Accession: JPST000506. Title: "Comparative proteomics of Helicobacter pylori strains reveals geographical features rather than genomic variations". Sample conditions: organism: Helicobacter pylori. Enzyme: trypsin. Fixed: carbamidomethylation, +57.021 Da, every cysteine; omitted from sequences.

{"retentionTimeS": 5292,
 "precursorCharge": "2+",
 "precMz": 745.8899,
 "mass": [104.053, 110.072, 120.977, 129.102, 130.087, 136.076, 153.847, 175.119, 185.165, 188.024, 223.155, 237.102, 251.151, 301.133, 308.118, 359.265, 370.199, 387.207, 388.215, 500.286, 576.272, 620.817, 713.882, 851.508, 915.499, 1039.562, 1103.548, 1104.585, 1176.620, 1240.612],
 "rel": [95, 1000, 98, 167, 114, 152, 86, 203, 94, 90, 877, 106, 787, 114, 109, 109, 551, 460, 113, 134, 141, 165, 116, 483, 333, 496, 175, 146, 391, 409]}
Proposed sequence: HIHGMPLGM[Oxidation]VLNR
Posterior probability: 90%
Mods: oxidation on M9; Formula: C64H107N21O16S2; Monoisotopic mass: 1489.7646 Da; Error: +0.4 ppm; Backbone bonds with an ion: 4 of 12; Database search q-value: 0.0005; Precursor neutral mass: 1489.765 Da
Fragment assignments: {"immonium M": 104.053, "immonium H": 110.072, "y1": 175.119, "a2": 223.155, "b2": 251.151, "b3-H2O": 370.199, "b3": 388.215, "b5": 576.272, "y11²⁺": 620.817, "y8-CH4SO": 851.508, "y8": 915.499, "y10": 1103.548, "y11": 1240.612}